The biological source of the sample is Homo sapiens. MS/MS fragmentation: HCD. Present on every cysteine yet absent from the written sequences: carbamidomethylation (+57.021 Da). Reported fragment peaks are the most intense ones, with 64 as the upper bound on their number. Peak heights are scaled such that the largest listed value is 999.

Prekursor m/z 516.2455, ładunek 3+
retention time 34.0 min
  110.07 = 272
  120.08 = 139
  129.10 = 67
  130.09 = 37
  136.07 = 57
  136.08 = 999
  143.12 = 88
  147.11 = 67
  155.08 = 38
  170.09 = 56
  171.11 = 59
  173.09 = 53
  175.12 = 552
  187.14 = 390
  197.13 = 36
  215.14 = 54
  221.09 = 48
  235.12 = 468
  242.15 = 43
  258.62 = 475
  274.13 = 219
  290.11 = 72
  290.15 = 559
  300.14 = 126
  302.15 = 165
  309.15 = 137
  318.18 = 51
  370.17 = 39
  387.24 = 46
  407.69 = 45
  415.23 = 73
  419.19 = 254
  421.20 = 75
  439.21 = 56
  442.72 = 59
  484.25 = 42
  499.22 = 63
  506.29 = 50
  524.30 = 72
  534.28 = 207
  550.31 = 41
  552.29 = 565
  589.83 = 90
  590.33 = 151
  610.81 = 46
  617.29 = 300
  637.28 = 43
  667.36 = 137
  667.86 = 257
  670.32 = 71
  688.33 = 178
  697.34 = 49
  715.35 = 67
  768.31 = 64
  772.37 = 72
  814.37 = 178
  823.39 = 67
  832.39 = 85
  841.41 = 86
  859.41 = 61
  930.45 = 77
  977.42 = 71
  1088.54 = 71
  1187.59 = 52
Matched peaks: 175.12 = y1; 290.15 = y2; 419.19 = y3; 258.62 = y4 2+; 617.29 = y5; 309.15 = y5 2+; 688.33 = y6; 832.39 = y8; 235.12 = b2; 439.21 = b4; 552.29 = b5; 715.35 = b6; 772.37 = b7; 859.41 = b8; 930.45 = b9; 499.22 = y4-NH3; 300.14 = y5-H2O 2+; 670.32 = y6-H2O; 814.37 = y8-H2O; 407.69 = y8-H2O 2+; 977.42 = y9-H2O; 274.13 = b3-H2O; 421.20 = b4-H2O; 534.28 = b5-H2O; 697.34 = b6-H2O; 841.41 = b8-H2O; 524.30 = a5; 155.08 = int(PG); 173.09 = int(AT); 221.09 = int(YG); 302.15 = int(PGF); 318.18 = int(GFL); 415.23 = int(PGFL); 110.07 = Imm-H; 120.08 = Imm-F; 136.08 = Imm-Y
Candidate sequences:
* HPGFLYGSATPEDR	0.99
PTMs: none | Formula: C69H99N19O22 | Monoisotopic mass: 1545.7212 Da | Error: -4.2 ppm | Intensity explained: 75% | Species: Homo sapiens | Order not fixed by the main ion series: H1-P2, G3-F4